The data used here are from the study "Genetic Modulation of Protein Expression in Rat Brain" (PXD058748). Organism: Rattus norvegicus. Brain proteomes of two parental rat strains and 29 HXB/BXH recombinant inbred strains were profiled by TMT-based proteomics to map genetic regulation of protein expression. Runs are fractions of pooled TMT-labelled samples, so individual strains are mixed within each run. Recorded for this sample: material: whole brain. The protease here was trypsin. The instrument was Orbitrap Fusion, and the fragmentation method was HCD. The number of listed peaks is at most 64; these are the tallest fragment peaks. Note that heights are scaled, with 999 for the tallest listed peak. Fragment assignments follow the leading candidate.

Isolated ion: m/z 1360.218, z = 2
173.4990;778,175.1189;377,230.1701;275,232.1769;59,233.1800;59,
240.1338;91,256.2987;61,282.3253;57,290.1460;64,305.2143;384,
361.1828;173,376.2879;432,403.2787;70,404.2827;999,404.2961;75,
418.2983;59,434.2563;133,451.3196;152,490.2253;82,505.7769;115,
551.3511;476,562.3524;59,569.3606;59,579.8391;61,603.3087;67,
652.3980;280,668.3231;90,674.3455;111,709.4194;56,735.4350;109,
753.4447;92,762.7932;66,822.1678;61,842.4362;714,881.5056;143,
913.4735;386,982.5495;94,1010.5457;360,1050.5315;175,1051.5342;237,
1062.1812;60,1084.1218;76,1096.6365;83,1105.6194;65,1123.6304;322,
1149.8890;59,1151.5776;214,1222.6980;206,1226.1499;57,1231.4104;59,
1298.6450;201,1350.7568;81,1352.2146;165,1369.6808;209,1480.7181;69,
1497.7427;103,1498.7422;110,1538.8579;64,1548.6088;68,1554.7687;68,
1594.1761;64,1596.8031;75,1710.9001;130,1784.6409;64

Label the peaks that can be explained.
175.12,y1 +R
290.15,y2 +D
361.18,y3 +A
490.23,y4 +E
603.31,y5 +L
674.35,y6 +A
842.44,y8 +PA
913.47,y9 +A
1050.53,y10 +H
1151.58,y11 +T
1298.65,y12 +F
1369.68,y13 +A
1497.74,y14 +Q
1596.80,y15 +V
404.28,b1 +(tmtpro)-V
551.35,b2 +F
652.40,b3 +T
753.44,b4 +T
881.51,b5 +Q
1010.55,b6 +E
1123.63,b7 +L
1222.70,b8 +V
1350.76,b9 +Q
1480.72,y14-NH3
735.44,b4-H2O
1105.62,b7-H2O
376.29,a1
982.55,a6
240.13,int. APA
305.21,tag ion
1498.74,y14 M+1

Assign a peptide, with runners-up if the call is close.
* (tmtpro)-VFTTQELVQAFTHAPAALEADR (99%)

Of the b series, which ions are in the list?
b1, b2, b3, b4, b5, b6, b7, b8 and b9.